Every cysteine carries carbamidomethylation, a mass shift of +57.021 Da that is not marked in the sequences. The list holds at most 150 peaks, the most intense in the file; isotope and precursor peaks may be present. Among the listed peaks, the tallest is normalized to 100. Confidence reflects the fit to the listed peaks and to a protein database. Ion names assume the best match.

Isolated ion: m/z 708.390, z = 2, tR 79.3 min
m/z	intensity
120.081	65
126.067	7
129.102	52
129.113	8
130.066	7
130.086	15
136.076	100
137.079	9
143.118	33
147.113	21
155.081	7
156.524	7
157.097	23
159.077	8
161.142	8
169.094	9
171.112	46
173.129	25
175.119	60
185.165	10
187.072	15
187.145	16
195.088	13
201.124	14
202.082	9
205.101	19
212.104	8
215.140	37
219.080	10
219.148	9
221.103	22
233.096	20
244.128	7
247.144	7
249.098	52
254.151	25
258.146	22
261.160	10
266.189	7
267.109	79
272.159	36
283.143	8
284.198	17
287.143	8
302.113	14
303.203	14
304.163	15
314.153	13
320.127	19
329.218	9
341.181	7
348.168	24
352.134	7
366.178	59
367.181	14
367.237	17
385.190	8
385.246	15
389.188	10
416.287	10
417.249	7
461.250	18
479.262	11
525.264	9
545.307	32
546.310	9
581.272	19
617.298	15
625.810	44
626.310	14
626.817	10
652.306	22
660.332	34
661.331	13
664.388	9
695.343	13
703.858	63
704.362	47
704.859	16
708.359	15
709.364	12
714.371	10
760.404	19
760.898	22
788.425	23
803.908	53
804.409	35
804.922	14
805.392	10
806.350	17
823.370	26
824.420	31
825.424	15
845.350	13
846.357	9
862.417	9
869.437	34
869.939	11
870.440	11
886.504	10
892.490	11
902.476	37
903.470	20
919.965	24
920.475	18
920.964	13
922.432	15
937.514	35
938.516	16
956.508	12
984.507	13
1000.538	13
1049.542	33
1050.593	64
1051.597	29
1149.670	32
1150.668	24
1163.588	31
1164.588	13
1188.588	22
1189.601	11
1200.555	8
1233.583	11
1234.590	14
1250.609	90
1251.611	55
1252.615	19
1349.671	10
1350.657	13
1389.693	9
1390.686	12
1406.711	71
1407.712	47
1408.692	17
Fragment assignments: 147.11 is y1, 303.20 is y3, 416.29 is y4, 937.51 is y8, 1050.59 is y9, 1149.67 is y10, 267.11 is b2, 366.18 is b3, 479.26 is b4, 129.10 is y1-H2O, 130.09 is y1-NH3, 249.10 is b2-H2O, 348.17 is b3-H2O, 461.25 is b4-H2O, 254.15 is int(TLG-H2O), 272.16 is int(TLG), 120.08 is F immonium, 367.18 is b3+i, 938.52 is y8+i, 1051.60 is y9+i, 1150.67 is y10+i
Likeliest peptide: EHVLLCFTLGVK (confident)
Mods: only the fixed ones | Calculated mass: 1414.7643 Da | Matched intensity: 24% | Bonds covered: 6 of 11 | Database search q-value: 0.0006 | Source protein: Elongation factor 1 alpha (EF1a, G3GM60) | Precursor neutral mass: 1414.765 Da | Order not fixed by the main ion series: E1-H2, L5-T8, G10-V11

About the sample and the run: Protein cleavage by trypsin. The experiment used Q Exactive HF as its mass spectrometer.